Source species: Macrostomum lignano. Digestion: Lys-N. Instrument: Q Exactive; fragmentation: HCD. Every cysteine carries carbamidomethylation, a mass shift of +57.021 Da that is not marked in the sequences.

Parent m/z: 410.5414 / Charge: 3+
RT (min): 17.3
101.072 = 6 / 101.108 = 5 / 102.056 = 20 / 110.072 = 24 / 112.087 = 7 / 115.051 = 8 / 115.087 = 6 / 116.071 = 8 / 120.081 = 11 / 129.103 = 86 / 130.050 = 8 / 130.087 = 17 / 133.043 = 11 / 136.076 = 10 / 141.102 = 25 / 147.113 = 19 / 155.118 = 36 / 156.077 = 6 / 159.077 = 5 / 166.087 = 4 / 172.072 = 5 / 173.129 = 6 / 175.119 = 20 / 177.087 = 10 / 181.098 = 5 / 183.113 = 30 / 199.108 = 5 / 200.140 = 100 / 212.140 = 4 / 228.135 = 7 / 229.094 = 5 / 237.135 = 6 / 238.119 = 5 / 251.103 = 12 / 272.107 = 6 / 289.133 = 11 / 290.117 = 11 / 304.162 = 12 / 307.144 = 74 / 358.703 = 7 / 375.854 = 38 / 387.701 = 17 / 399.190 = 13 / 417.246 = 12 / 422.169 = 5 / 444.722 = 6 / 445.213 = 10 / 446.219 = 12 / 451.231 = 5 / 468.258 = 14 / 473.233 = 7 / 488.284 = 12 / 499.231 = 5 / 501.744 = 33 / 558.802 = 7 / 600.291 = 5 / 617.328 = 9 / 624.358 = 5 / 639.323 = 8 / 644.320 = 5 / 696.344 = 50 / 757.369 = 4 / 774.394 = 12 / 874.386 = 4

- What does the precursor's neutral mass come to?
  By the relation M = (m/z − 1.00728) × 3, M is 1228.602 Da.

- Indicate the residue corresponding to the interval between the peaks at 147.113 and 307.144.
  The difference is 160.031, which corresponds to cysteine (C) with carbamidomethylation, residue mass 160.031.

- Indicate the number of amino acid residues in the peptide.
  Peptide length = 11 residues.

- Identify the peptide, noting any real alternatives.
  NIGGNPRVDCK (secure)

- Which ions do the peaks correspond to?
  147.113: y1 | 307.144: y2 | 422.169: y3 | 774.394: y6 | 387.701: y6^2+ | 444.722: y7^2+ | 473.233: y8^2+ | 501.744: y9^2+ | 228.135: b2 | 129.103: y1-H2O | 130.087: y1-NH3 | 289.133: y2-H2O | 290.117: y2-NH3 | 757.369: y6-NH3 | 200.140: a2 | 229.094: internal GGN | 468.258: internal PRVD | 101.108: Imm-K | 112.087: Imm-R-NH3 | 133.043: Imm-C(cam)

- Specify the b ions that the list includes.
  b2.

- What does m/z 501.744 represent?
  The ion at m/z 501.744 is y9^2+, corresponding to the last 9 residues (GGNPRVDCK), charge 2+.